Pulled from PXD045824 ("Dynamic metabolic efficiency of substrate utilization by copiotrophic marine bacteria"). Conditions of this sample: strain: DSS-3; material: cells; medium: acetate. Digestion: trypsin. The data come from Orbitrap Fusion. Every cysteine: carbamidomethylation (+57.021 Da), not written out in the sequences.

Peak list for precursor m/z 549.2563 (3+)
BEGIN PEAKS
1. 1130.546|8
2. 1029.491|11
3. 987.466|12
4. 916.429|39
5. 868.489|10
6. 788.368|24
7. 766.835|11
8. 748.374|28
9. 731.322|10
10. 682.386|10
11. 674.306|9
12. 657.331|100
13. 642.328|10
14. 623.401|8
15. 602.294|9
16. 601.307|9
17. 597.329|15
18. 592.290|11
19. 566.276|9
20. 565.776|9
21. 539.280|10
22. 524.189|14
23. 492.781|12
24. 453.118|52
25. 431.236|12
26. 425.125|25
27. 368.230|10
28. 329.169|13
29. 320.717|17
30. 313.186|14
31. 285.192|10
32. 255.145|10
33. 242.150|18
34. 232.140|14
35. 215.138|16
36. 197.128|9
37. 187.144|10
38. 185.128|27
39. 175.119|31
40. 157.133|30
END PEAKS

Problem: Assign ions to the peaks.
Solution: {"175.119": "y1", "592.290": "y5", "748.374": "y7", "1029.491": "y10", "1130.546": "y11", "565.776": "y11^2", "674.306": "y13^2", "731.322": "y14^2", "766.835": "y15^2", "185.128": "b2", "157.133": "a2", "566.276": "y11^2 isotope"}

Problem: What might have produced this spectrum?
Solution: IANGCTSGHGVCGISR
Confidence: very strong, 99%

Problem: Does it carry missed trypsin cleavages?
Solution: Zero missed sites.

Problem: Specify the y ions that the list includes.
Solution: y1, y5, y7, y10, y11, y13, y14 and y15.